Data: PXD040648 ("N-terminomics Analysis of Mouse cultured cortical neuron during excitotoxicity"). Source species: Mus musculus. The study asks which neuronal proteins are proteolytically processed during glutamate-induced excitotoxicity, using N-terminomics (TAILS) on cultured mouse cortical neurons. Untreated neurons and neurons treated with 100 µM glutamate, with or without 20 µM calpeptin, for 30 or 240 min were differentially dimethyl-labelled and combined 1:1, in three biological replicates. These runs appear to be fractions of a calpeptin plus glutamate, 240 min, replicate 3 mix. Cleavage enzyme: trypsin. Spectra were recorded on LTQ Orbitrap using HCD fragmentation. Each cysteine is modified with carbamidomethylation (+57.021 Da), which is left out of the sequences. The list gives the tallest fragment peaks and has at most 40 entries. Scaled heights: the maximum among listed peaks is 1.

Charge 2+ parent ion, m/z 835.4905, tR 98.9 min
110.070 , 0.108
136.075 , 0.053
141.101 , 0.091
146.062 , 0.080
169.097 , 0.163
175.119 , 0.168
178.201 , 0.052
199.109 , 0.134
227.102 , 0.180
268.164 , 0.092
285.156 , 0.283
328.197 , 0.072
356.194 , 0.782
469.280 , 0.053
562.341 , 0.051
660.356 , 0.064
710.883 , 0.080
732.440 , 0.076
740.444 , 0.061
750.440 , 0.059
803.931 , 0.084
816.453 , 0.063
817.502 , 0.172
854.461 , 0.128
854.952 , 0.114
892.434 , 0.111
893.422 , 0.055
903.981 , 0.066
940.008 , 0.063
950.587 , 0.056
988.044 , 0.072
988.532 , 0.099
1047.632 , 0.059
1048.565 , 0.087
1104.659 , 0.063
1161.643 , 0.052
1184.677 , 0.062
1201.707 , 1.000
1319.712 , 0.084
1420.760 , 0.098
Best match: (me2)-AGQAIPGPPLGPILGQR
Conf.: 0.90
Elemental formula: C76H128N22O20
Monoisotopic mass: 1668.9675 Da
Error: -0.6 ppm
Share of listed intensity explained: 52%
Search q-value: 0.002
Organism: Mus musculus
Peak assignments:
mz,ion
175.119,y1
268.164,int(IPG)
285.156,b3
328.197,a4
356.194,b4
469.280,b5
740.444,y7
950.587,y9
1047.632,y10
1104.659,y11
1184.677,y12-17
1201.707,y12